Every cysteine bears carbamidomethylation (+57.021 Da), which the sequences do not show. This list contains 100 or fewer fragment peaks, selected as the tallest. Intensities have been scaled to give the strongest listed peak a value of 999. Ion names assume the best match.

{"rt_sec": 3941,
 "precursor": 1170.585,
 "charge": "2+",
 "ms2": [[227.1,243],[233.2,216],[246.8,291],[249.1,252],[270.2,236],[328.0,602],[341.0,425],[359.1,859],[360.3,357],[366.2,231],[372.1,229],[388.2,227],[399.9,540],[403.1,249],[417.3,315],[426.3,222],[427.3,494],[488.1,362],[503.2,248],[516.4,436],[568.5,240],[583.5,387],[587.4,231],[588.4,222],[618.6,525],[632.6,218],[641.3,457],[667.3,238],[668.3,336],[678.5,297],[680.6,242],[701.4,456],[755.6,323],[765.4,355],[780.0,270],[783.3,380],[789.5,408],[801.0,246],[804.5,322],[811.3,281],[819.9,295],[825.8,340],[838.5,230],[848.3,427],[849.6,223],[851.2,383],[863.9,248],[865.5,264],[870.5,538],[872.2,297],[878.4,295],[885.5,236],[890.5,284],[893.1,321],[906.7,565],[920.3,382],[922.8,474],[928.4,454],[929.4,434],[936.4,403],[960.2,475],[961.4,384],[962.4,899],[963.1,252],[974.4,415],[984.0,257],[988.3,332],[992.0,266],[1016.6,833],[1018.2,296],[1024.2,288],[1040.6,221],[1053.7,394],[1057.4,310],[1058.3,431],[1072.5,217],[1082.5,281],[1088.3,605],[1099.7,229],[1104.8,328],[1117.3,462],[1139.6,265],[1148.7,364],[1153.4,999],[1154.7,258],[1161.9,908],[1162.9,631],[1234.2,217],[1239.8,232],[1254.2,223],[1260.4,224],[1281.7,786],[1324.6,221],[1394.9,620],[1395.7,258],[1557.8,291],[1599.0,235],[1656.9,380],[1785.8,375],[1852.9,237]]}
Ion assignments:
* 359.1 = y3
* 488.1 = y4
* 755.6 = y7
* 1016.6 = y10
* 1153.4 = y11
* 1281.7 = y12
* 641.3 = y12++
* 1394.9 = y13
* 1557.8 = y14
* 1656.9 = y15
* 1785.8 = y16
* 328.0 = b3
* 427.3 = b4
* 783.3 = b7
* 1324.6 = b11
* 1852.9 = b17
* 568.5 = y11-H2O++
* 667.3 = b6-NH3
* 765.4 = b7-H2O
* 1161.9 = precursor-H2O++
Match: TPEVQEVYLQHGFGGPLEPSR (firm)
PTMs: none; Molecular formula: C105H158N28O33; Theoretical neutral mass: 2339.1546 Da; Explained intensity: 27%; Backbone bonds with an ion: 12 of 20; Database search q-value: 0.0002; Source protein: BLUF domain-containing protein (KEC54_00355, A0AAX3WHP2); Precursor neutral mass: 2339.155 Da; Order not fixed by the main ion series: T1-E3, G12-G14, G15-L17, P19-R21

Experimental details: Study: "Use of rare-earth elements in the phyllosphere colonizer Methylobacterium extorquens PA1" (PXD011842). This sample is of Methylorubrum extorquens PA1 origin. Sample conditions: strain: PA1; material: bacterial cells. The peptides come from proteins digested with trypsin. Instrument = Orbitrap Fusion; fragmentation = HCD. Fragments were measured at unit resolution, so match them within 0.5 m/z.